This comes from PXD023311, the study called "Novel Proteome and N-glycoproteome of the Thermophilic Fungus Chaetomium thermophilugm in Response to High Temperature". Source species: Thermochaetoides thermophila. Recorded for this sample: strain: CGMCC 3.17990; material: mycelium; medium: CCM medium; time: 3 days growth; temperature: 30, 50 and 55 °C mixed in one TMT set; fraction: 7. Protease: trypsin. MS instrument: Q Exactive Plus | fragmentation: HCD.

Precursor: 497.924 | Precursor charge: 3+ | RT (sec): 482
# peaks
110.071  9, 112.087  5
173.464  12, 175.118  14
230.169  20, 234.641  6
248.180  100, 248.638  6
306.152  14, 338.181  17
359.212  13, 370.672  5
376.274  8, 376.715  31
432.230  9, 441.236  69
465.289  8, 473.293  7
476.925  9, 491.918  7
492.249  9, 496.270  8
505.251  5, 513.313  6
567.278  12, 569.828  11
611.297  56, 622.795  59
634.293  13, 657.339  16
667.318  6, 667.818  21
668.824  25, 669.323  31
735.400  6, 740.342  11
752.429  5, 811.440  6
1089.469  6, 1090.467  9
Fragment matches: imm H at 110.071 | imm R-NH3 at 112.087 | y1 at 175.118 | intact tag at 230.169 | b2(2+) at 248.638 | b3(2+) at 306.152 | b1 at 359.212 | b4(2+) at 370.672 | y5(2+) at 376.715 | y6-H2O(2+) at 432.230 | y6(2+) at 441.236 | parent-H2O(3+) at 491.918 | parent-NH3(3+) at 492.249 | b2 at 496.270 | y8(2+) at 567.278 | b3 at 611.297 | y5-NH3 at 735.400 | b4 at 740.342 | y5 at 752.429
Candidate peptides:
- [TMT6plex]-EHDEH[Carbamidomethyl]LRNR, 0.70
Precursor neutral mass: 1490.750 Da